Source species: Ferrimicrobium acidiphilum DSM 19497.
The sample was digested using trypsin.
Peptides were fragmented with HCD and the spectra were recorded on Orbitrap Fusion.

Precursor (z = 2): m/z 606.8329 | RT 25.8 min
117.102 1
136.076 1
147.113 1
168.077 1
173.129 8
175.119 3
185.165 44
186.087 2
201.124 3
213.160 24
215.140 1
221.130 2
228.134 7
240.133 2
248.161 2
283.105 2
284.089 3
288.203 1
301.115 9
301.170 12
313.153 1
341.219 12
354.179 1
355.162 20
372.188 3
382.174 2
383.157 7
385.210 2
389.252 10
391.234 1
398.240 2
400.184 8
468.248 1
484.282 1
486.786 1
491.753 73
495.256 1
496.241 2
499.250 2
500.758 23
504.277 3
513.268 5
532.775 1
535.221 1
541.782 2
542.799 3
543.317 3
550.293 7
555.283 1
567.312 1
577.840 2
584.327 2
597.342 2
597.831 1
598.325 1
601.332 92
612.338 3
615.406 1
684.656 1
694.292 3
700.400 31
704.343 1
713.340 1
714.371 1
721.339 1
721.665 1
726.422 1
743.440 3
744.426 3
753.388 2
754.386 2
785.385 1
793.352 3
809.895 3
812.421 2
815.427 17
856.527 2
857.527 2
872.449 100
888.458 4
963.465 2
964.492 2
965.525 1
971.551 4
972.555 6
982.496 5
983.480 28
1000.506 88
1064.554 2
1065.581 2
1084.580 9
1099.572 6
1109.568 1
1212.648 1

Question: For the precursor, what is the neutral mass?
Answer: Computed: 1211.651 Da. Method: (m/z − 1.00728) × 2.

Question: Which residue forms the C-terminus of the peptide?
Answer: That is arginine (R).

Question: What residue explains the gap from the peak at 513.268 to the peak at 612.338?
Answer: That is a gap of 99.070, so it matches valine (V) (residue mass 99.068).

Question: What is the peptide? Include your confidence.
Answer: IVQGDVPDTLR (firm)

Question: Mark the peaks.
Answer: y1 (175.119), y2 (288.203), y3 (389.252), y4 (504.277), y5 (601.332), y5++ (301.170), y6 (700.400), y7 (815.427), y8 (872.449), y9 (1000.506), y9++ (500.758), y10 (1099.572), y10++ (550.293), b2 (213.160), b3 (341.219), b4 (398.240), b5 (513.268), b6 (612.338), y9-H2O (982.496), y9-NH3 (983.480), y9-H2O++ (491.753), y10-NH3++ (541.782), b5-H2O (495.256), b5-NH3 (496.241), a2 (185.165), prec-H2O++ (597.831), prec-NH3++ (598.325), internal QG (186.087), internal TL (215.140), internal VQ (228.134), internal QGD (301.115), internal VQGD (400.184)

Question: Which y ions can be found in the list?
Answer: y1, y2, y3, y4, y5, y6, y7, y8, y9 and y10.

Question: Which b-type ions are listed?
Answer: b2, b3, b4, b5 and b6.

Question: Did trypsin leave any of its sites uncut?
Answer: No missed sites.